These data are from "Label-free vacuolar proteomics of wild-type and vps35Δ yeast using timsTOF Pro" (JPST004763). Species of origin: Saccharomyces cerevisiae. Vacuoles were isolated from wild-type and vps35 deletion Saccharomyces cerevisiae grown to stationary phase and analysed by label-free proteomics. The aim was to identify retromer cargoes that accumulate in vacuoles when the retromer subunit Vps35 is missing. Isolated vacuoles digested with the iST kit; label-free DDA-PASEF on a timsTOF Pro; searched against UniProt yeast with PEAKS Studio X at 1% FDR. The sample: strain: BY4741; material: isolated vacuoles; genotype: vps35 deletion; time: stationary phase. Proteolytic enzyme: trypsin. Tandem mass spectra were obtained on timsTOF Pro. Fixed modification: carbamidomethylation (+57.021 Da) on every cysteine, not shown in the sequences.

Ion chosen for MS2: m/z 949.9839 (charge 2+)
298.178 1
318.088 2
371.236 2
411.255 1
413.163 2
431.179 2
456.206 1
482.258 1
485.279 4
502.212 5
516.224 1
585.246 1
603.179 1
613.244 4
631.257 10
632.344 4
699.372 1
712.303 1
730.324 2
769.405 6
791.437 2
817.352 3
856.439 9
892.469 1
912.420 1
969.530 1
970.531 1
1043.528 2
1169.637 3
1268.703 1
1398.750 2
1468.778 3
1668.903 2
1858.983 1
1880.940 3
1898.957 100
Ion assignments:
parent: 1898.957
b6: 631.257
y7: 856.439
y6: 769.405
b5: 502.212
y5: 632.344
b6-H2O: 613.244
y4: 485.279
y13: 1468.778
b8: 817.352
y10: 1169.637
y14(2+): 791.437
b3: 318.088
y15: 1668.903
b7: 730.324
b4: 431.179
b4-H2O: 413.163
y3: 371.236
b10: 1043.528
b7-H2O: 712.303
b9-H2O: 912.420
y8 isotope: 970.531
y8: 969.530
y16(2+): 892.469
y11: 1268.703
y12(2+): 699.372
Potential peptides: {"DDSLAEVSLISHFNPVR": "firm"}
PTMs: none
Chemical formula: C83H131N23O28
Monoisotopic mass: 1897.9534 Da
Precursor mass error: -0.1 ppm
Explained intensity: 92%
Backbone bonds with an ion: 14 of 16
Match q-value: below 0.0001
Source protein: Calcium channel YVC1 (YVC1, Q12324)
Species: Saccharomyces cerevisiae
Observed mass: 1897.953 Da
Residues whose order the peaks leave open: P15-R17